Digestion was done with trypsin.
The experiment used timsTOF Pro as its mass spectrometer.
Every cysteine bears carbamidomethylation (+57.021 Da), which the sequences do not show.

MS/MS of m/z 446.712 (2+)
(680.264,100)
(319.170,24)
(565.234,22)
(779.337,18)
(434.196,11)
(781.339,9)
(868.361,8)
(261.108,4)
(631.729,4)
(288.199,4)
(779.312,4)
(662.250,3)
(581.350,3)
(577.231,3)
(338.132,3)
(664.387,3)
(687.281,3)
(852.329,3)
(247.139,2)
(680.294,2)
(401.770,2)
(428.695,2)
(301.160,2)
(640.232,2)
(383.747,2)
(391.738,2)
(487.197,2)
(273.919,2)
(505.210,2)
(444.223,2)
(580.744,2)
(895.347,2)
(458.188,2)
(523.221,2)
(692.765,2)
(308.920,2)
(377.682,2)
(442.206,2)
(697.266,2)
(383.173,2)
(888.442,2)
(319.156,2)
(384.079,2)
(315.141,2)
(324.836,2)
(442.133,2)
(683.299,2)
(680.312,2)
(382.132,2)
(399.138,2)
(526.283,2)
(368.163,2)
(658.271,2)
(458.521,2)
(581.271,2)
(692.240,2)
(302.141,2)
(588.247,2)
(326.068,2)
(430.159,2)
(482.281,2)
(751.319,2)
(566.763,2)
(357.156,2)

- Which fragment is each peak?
  319.17 (y3 +GSR), 434.20 (y4 +D), 565.23 (y5 +M), 680.26 (y6 +D), 779.34 (y7 +V), 301.16 (y3-H2O), 302.14 (y3-NH3), 662.25 (y6-H2O)

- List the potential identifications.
  1. IVDMDGSR	99%

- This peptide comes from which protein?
  Magnesium and cobalt efflux protein corC-like protein (CCNA_00369, A0A0H3C5Q3), residues 412 to 419.

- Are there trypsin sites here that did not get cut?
  No missed sites.

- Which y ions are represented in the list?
  y3, y4, y5, y6 and y7.

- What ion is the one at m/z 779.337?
  Peak at m/z 779.337, assigned y7: the last 7 residues (VDMDGSR), charge 1+.